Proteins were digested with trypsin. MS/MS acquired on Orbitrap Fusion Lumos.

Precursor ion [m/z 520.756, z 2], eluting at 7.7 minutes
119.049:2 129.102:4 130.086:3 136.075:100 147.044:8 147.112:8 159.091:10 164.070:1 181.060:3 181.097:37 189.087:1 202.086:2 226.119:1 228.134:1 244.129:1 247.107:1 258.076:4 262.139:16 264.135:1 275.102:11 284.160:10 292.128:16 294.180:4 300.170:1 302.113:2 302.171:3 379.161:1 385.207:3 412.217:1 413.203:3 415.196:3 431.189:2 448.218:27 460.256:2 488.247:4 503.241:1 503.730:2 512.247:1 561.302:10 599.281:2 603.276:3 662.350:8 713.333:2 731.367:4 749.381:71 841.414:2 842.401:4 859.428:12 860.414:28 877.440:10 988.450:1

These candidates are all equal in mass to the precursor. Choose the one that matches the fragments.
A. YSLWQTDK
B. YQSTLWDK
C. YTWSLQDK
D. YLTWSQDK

B: YQSTLWDK. Counting the matched b and y ions gives 3 for A, 9 for B, 3 for C and 3 for D.

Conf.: confident, 99%
Peak assignments:
* 136.075 = immonium Y
* 749.381 = y6
* 860.414 = y7-NH3
* 448.218 = y3
* 262.139 = y2
* 292.128 = b2
* 859.428 = y7-H2O
* 275.102 = b2-NH3
* 877.440 = y7
* 159.091 = immonium W
* 284.160 = int. STL-H2O
* 561.302 = y4
* 147.112 = y1
* 662.350 = y5
* 129.102 = y1-H2O
* 731.367 = y6-H2O
* 488.247 = int. STLW
* 415.196 = int. LWD
* 302.171 = int. STL
* 130.086 = y1-NH3
* 302.113 = int. WD
* 431.189 = y3-NH3
* 264.135 = a2
* 379.161 = b3
* 300.170 = int. LW
* 189.087 = int. ST
* 244.129 = y2-H2O
* 512.247 = precursor-NH3^2